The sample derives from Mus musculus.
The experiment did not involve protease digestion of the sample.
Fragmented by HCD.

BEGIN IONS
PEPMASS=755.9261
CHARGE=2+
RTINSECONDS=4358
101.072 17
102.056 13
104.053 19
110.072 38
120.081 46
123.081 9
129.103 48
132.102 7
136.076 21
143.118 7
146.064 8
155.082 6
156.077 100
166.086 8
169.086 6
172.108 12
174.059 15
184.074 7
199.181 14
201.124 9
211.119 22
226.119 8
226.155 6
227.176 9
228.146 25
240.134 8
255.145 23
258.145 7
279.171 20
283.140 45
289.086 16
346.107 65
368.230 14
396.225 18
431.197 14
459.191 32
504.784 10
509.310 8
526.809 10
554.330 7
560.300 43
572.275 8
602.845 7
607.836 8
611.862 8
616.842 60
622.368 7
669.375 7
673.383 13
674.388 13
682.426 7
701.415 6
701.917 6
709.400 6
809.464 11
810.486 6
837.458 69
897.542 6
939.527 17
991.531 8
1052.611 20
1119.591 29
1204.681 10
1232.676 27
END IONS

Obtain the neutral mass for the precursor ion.
Mass (neutral) 1509.838 Da, computed as (m/z − 1.00728) × 2.

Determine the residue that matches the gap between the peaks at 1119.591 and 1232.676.
It works out to 113.085, which fits leucine or isoleucine (L/I) (residue mass 113.084).

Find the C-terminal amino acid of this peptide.
Phenylalanine (F)

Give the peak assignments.
166.09 y1, 279.17 y2, 674.39 y6, 228.15 b2, 622.37 b6, 709.40 b7, 837.46 b8, 991.53 b10, 1119.59 b11, 560.30 b11++, 1232.68 b12, 616.84 b12++, 673.38 b13++, 211.12 b2-NH3, 607.84 b12-H2O++, 809.46 a8, 1204.68 a12, 283.14 int(QPG), 396.23 int(PGQL), 509.31 int(PGQLI), 101.07 imm(Q), 120.08 imm(F)

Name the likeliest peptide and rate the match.
ARPPSLSQPGQLIF (prob. 0.99)

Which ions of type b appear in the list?
b2, b6, b7, b8, b10, b11, b12 and b13.

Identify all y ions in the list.
y1, y2 and y6.

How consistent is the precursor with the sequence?
The mass error is +4.8 ppm, as the calculated m/z is 755.9225.

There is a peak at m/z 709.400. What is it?
m/z 709.400, ion b7, the first 7 residues (ARPPSLS), charge 1+.